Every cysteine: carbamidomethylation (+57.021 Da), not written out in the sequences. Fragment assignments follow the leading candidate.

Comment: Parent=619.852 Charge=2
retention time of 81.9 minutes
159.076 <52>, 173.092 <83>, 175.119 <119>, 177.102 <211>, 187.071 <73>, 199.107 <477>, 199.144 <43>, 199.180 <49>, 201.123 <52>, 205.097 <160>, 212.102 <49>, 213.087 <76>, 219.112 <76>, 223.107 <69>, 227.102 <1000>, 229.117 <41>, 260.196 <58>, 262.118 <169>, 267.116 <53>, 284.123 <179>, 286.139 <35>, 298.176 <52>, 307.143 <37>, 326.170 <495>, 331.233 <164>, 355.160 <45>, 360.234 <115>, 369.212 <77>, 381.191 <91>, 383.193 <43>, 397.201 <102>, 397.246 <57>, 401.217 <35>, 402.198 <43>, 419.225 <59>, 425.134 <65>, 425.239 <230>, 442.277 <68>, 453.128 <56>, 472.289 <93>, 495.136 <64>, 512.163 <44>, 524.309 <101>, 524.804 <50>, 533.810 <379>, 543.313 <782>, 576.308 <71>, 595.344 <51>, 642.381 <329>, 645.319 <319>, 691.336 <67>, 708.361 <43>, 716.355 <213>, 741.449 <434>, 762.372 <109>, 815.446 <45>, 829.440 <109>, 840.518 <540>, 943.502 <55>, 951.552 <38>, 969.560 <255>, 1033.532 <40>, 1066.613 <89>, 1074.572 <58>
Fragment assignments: 173.092: b2, 260.196: y2, 284.123: int PDA, 326.170: int PEV, 331.233: y3, 383.193: int VPDA, 425.239: int PEVV, 524.309: int PEVVV, 524.804: y10-H2O(2+), 533.810: y10(2+), 543.313: y5, 642.381: y6, 741.449: y7, 840.518: y8, 951.552: y9-H2O, 969.560: y9, 1066.613: y10, 1074.572: b11-H2O
Match: TAPEVVVPDALK
How sure: 99%
From protein: Putrescine-binding periplasmic protein (potD, Q5LT08); Protein positions: 302-313; Species: Ruegeria pomeroyi; Residues the ladder does not order: T1-A2, P8-D9, L11-K12
Looks chimeric with: GFGFIAPEQGSK [z=2] - 205.097: b2, 262.118: b3, 419.225: y4, 645.319: y6, 716.355: y7, 829.440: y8, 1033.532: y10

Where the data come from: Species listed for the study: Alteromonas macleodii and Ruegeria pomeroyi DSS-3. Recorded for this sample: strain: DSS-3; material: cells; medium: acetate. Proteins were digested with trypsin. Instrument: Orbitrap Fusion.